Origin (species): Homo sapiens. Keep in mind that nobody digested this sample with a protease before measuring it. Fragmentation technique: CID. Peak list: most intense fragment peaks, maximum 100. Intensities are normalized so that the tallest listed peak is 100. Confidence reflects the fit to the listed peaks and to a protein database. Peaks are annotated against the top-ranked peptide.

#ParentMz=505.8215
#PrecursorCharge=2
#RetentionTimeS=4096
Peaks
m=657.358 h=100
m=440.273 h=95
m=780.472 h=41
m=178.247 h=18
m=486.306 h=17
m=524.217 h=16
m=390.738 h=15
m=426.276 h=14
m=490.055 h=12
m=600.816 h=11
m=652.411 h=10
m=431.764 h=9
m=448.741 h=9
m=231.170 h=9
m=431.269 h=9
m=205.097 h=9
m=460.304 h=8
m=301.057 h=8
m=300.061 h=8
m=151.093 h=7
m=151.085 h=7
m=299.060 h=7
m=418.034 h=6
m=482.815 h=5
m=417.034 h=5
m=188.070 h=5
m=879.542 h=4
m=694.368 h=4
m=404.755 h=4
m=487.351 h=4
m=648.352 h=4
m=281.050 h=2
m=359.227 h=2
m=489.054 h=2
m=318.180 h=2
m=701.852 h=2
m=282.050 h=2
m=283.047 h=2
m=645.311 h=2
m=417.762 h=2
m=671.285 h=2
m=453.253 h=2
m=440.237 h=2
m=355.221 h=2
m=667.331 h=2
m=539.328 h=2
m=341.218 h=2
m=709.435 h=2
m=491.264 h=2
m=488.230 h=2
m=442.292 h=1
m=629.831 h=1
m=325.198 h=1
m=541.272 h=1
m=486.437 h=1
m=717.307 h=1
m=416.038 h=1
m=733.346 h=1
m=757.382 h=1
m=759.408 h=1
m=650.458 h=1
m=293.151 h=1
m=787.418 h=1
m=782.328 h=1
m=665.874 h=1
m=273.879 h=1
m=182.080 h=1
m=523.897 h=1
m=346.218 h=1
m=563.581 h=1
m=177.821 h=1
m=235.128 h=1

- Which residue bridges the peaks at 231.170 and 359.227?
  The gap amounts to 128.057; the matching residue is glutamine (Q) at residue mass 128.059.

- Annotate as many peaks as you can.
  231.17 = y2 +VL | 359.23 = y3 +Q | 325.20 = b3 +APR | 539.33 = b5 +TL | 652.41 = b6 +L | 780.47 = b7 +Q | 390.74 = b7^2 | 879.54 = b8 +V | 440.27 = b8^2 | 341.22 = y3-18 | 151.09 = b2-18 | 431.27 = b8-18^2 | 431.76 = b8-17^2 | 709.44 = int. PRTLLQ

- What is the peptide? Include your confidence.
  APRTLLQVL
Chance of being right: 99%
Other candidates: n/a